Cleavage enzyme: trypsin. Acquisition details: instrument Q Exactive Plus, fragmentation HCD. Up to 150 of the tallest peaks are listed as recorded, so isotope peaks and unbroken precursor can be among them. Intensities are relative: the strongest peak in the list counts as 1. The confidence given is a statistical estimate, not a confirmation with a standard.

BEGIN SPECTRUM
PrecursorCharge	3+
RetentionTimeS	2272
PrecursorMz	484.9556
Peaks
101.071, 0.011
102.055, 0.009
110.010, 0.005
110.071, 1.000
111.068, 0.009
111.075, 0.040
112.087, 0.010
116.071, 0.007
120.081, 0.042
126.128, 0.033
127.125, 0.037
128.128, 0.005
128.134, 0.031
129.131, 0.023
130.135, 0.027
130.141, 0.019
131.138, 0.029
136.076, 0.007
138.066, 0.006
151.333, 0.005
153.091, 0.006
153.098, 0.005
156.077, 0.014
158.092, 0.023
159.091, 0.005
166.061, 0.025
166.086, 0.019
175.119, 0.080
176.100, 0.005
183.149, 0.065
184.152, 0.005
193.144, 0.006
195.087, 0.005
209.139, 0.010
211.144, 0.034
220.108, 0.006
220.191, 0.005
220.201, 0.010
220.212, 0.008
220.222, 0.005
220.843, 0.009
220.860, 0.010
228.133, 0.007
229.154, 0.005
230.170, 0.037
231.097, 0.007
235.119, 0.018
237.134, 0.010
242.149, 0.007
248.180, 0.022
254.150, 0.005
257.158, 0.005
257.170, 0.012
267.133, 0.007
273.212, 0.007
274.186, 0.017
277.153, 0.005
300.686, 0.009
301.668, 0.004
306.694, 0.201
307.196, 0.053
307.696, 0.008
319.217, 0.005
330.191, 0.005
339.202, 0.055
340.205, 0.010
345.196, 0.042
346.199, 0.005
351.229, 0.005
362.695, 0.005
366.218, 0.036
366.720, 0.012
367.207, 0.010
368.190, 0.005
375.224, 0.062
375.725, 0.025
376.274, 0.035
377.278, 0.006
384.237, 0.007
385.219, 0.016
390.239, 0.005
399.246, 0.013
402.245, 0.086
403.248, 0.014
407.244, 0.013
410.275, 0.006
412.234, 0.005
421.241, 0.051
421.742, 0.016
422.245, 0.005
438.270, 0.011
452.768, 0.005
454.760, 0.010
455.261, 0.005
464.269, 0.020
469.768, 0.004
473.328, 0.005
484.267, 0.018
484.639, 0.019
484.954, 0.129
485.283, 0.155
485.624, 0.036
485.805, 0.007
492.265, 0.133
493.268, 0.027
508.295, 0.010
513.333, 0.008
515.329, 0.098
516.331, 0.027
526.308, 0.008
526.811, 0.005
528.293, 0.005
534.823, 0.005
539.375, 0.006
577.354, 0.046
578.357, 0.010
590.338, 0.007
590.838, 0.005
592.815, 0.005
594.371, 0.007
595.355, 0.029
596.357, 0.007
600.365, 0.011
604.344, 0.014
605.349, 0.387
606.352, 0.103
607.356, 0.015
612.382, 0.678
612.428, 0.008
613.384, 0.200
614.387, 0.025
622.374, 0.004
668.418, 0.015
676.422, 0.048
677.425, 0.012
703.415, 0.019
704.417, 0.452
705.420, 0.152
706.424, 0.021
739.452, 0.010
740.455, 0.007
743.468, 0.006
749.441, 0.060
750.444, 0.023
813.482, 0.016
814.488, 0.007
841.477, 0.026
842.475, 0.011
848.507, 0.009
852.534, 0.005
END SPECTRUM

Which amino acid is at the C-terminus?
It is arginine (R).

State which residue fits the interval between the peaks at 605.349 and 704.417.
The residue mass of valine (V) is 99.068, which matches the gap of 99.068.

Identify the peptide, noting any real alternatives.
(tmt)-DFLVHPLQVR
Estimated confidence: 99%

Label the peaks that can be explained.
101.071 = imm. Q; 110.071 = imm. H; 111.075 = imm. H isotope; 112.087 = imm. R-NH3; 120.081 = imm. F; 126.128 = tag reporter; 127.125 = tag reporter; 128.128 = tag reporter; 128.134 = tag reporter; 129.131 = tag reporter; 130.135 = tag reporter; 130.141 = tag reporter; 131.138 = tag reporter; 158.092 = y1-NH3; 175.119 = y1; 183.149 = internal PL-CO; 184.152 = internal PL-CO isotope; 209.139 = internal VH-CO; 211.144 = internal PL; 228.133 = internal QV; 230.170 = tag ion; 235.119 = internal HP; 237.134 = internal VH; 242.149 = internal LQ; 257.158 = y2-NH3; 274.186 = y2; 306.694 = y5++; 307.196 = y5++ isotope; 307.696 = y5++ 2nd isotope; 339.202 = internal PLQ; 340.205 = internal PLQ isotope; 345.196 = b1; 346.199 = b1 isotope; 375.224 = y6++; 375.725 = y6++ isotope; 384.237 = y3-H2O; 385.219 = y3-NH3; 402.245 = y3; 403.248 = y3 isotope; 412.234 = b5-H2O++; 421.241 = b5++; 421.742 = b5++ isotope; 422.245 = b5++ 2nd isotope; 438.270 = internal PLQV; 464.269 = a2; 469.768 = b6++; 484.954 = precursor+++; 492.265 = b2; 493.268 = b2 isotope; 515.329 = y4; 516.331 = y4 isotope; 526.308 = b7++; 526.811 = b7++ isotope; 577.354 = a3; 578.357 = a3 isotope; 590.338 = b8++; 590.838 = b8++ isotope; 595.355 = y5-NH3; 596.357 = y5-NH3 isotope; 605.349 = b3; 606.352 = b3 isotope; 607.356 = b3 2nd isotope; 612.382 = y5; 613.384 = y5 isotope; 614.387 = y5 2nd isotope; 676.422 = a4; 677.425 = a4 isotope; 704.417 = b4; 705.420 = b4 isotope; 706.424 = b4 2nd isotope; 749.441 = y6; 750.444 = y6 isotope; 813.482 = a5; 814.488 = a5 isotope; 841.477 = b5; 842.475 = b5 isotope; 848.507 = y7

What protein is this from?
indole-3-glycerol-phosphate synthase (E8L03_13425, A0ABX6NGZ5), residues 112 to 121 (not unique: other genes encoding it, 1).

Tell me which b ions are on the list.
b1, b2, b3, b4, b5, b6, b7 and b8.

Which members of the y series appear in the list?
y1, y2, y3, y4, y5, y6 and y7.